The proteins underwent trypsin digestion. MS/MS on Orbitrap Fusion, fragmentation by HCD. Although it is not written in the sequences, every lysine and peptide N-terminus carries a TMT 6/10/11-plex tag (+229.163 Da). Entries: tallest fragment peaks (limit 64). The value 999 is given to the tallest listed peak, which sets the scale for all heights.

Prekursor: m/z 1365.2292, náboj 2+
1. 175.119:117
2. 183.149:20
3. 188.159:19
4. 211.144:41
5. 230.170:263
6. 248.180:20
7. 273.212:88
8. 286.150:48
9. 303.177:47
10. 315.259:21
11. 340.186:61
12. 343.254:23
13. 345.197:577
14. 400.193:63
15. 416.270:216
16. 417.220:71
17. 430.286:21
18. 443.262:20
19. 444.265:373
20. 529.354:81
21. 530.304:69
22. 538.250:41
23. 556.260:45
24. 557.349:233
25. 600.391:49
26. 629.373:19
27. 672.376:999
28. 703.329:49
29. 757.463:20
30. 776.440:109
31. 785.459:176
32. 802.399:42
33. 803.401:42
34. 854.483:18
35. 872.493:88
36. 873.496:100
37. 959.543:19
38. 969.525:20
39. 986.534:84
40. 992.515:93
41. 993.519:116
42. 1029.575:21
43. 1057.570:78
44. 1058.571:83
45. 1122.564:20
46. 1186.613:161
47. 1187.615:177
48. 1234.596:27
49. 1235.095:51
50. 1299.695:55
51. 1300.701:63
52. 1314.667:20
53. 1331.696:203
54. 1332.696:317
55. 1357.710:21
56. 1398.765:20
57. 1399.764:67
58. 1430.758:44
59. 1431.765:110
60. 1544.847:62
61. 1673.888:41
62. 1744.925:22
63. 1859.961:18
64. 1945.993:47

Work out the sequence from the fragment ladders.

The precursor at m/z 1365.2292, charge 2+, has a neutral mass of 2728.444 Da.

Reading the y ions from the C-terminus, with water plus a proton (19.018) as the start:
y1 175.119: +156.101 = R
y2 303.177: +128.058 = Q
y3 417.220: +114.043 = N
y4 530.304: +113.084 = L/I
y5 629.373: +99.069 = V
y6 776.440: +147.067 = F
y8 992.515: +216.075 = a gap, perhaps C + L/I, or D + T, or E + S
y 1331.696: +339.181 = a gap of unknown composition
y 1430.758: +99.062 = V
Last y ion to MH+: 1298.69 = a gap of unknown composition

b ions read from the N-terminal end; the starting point is a proton (1.007):
b1 345.197: +344.190 = D with the terminal +229.16
b2 444.265: +99.068 = V
b3 557.349: +113.084 = L/I
b4 672.376: +115.027 = D
b5 785.459: +113.083 = L/I
b6 872.493: +87.034 = S
b7 986.534: +114.041 = N
b8 1057.570: +71.036 = A
b9 1186.613: +129.043 = E
b10 1299.695: +113.082 = L/I
b11 1398.765: +99.070 = V

Reading, N- to C-terminus: DVLDLSNAELV[339.181 Da][216.075 Da]FVLNQR (unresolved stretches are given as masses). Each L may be isoleucine.

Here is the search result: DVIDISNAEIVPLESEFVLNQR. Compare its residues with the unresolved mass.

- PLE: calculated 339.179, observed 339.181
- SE: calculated 216.075, observed 216.075
Calculated mass 2728.449 Da; observed 2728.444 Da.

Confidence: high
Peak labels:
- 672.376: b4
- 345.197: b1
- 444.265: b2
- 1332.696: y11+i
- 230.170: intact tag
- 557.349: b3
- 416.270: a2
- 1331.696: y11
- 1187.615: b9+i
- 785.459: b5
- 1186.613: b9
- 175.119: y1
- 993.519: y8+i
- 776.440: y6
- 992.515: y8
- 872.493: b6
- 986.534: b7
- 1058.571: b8+i
- 529.354: a3
- 1057.570: b8
- 417.220: y3
- 530.304: y4
- 400.193: y3-NH3
- 1300.701: b10+i
- 340.186: int. PLE
- 1299.695: b10
- 703.329: int. PLESEF
- 286.150: y2-NH3
- 303.177: y2
- 556.260: int. PLESE
- 1430.758: y12
- 211.144: int. PL
- 1029.575: a8
- 183.149: int. PL-CO
- 1314.667: y11-NH3
- 1398.765: b11
- 757.463: a5
- 629.373: y5
- 854.483: b6-H2O